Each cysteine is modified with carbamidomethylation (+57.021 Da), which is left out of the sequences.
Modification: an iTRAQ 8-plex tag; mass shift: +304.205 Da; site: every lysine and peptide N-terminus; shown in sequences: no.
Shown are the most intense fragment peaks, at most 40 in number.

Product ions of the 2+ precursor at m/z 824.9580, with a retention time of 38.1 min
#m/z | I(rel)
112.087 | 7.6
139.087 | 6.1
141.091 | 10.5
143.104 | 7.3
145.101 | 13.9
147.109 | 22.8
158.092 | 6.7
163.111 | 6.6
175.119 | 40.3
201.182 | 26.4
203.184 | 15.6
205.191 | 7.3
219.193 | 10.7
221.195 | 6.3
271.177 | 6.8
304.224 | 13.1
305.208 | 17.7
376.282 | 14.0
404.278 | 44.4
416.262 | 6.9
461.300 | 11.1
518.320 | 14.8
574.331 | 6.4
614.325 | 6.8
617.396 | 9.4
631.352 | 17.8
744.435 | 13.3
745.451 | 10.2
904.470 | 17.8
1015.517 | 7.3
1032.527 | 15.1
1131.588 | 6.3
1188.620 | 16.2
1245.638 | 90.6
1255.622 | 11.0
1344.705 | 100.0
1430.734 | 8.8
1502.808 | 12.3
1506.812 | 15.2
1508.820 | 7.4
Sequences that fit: {"VGGVQCLGGTGALR": "99%"}
Modifications: only the fixed ones; Formula: C62[13C]7H121N22[15N]O21S; Calculated monoisotopic mass: 1647.9033 Da; Bonds covered: 10 of 13; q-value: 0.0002; Precursor neutral mass: 1647.901 Da; Order not fixed by the main ion series: G9-T10, G11-L13
Explained peaks:
- 112.087: imm(R-NH3)
- 158.092: y1-NH3
- 175.119: y1
- 271.177: y2-NH3
- 376.282: a1
- 404.278: b1
- 416.262: y4
- 461.300: b2
- 518.320: b3
- 574.331: y6
- 614.325: y7-NH3
- 617.396: b4
- 631.352: y7
- 744.435: y8
- 745.451: b5
- 904.470: y9
- 1032.527: y10
- 1131.588: y11
- 1188.620: y12
- 1245.638: y13

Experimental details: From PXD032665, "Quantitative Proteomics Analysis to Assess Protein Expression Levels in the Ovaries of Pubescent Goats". Sample from Capra hircus. Experimental condition: strain: Anhui white goat; material: ovary; itraq mix: prepubertal and pubertal ovaries. The peptides result from digestion with trypsin. Spectra were acquired on Q Exactive HF.